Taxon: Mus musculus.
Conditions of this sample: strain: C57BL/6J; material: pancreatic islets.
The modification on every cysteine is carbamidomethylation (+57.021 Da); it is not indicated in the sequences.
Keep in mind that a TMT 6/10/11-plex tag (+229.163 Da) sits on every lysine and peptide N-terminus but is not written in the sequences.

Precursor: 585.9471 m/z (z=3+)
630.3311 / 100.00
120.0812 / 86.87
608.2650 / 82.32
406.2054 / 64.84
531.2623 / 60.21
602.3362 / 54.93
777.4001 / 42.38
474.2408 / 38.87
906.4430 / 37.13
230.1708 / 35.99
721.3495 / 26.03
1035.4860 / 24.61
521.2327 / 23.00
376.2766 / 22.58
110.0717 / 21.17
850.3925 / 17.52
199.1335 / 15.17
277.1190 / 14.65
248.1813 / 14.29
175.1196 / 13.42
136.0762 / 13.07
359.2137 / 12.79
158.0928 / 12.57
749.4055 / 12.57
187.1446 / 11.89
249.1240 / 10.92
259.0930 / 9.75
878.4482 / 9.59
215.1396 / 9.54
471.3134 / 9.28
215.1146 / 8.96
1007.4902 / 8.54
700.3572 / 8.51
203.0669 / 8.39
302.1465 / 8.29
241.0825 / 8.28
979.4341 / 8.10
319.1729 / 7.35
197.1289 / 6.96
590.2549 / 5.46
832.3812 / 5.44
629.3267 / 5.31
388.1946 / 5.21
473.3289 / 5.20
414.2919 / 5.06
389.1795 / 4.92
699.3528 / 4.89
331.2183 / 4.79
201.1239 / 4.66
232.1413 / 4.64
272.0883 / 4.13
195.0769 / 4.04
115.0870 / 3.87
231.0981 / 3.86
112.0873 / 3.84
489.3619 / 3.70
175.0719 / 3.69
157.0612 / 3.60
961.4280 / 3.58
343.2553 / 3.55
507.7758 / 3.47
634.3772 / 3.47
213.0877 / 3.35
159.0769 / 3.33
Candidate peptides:
* EN(+0.98)GVFEEISN(+0.98)SSGR	99%
Calculated mass: 1754.8162 Da | Matched intensity: 83% | Bond coverage: 13 of 13 | Protein: Neuroplastin (Nptn, P97300) | Residues: 274-287
Assignments: immonium R-NH3 = 112.0873, immonium F = 120.0812, int. SS-H2O = 157.0612, y1-NH3 = 158.0928, int. SS = 175.0719, y1 = 175.1196, int. IS = 201.1239, int. SN(+0.98) = 203.0669, y2-NH3 = 215.1146, intact tag = 230.1708, int. EE-CO = 231.0981, y2 = 232.1413, int. EE-H2O = 241.0825, int. FE-CO = 249.1240, int. EE = 259.0930, int. FE = 277.1190, y3-NH3 = 302.1465, y3 = 319.1729, a1 = 331.2183, b1 = 359.2137, y4-H2O = 388.1946, y4-NH3 = 389.1795, y4 = 406.2054, b2 = 474.2408, y5 = 521.2327, b3 = 531.2623, y6-H2O = 590.2549, a4 = 602.3362, y6 = 608.2650, b4 = 630.3311, y7 = 721.3495, a5 = 749.4055, b5 = 777.4001, y8-H2O = 832.3812, y8 = 850.3925, a6 = 878.4482, b6 = 906.4430, y9-H2O = 961.4280, y9 = 979.4341, a7 = 1007.4902, b7 = 1035.4860